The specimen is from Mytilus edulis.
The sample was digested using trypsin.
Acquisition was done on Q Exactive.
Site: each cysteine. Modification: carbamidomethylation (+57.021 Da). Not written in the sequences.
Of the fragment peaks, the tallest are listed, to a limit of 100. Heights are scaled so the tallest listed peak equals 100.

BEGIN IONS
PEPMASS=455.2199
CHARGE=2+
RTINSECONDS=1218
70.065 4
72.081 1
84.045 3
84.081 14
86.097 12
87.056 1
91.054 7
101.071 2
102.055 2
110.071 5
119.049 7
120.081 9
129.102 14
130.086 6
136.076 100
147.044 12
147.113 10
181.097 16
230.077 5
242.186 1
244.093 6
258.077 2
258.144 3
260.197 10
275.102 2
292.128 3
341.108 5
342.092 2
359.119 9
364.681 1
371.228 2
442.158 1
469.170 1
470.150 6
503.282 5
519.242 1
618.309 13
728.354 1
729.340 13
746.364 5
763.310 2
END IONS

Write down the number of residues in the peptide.
7 residues in total.

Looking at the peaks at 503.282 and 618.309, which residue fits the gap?
The interval measures 115.027 and matches aspartate (D), residue mass 115.027.

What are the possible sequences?
YQDNELK
Assignment confidence: 99%

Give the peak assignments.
{"y1": 147.113, "y2": 260.197, "y4": 503.282, "y5": 618.309, "y6": 746.364, "b2": 292.128, "y1-H2O": 129.102, "y1-NH3": 130.086, "y2-H2O": 242.186, "y3-H2O": 371.228, "y6-H2O": 728.354, "y6-NH3": 729.340, "y6-H2O 2+": 364.681, "b2-NH3": 275.102, "internal DN": 230.077, "internal QD": 244.093, "internal DNE-H2O": 341.108, "internal DNE": 359.119, "E-H2O immonium": 84.045, "K-NH3 immonium": 84.081, "L/I immonium": 86.097, "N immonium": 87.056, "Q immonium": 101.071, "E immonium": 102.055, "Y immonium": 136.076}

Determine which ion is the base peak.
The identity of the m/z 136.076 peak is Y immonium: the immonium ion of tyrosine.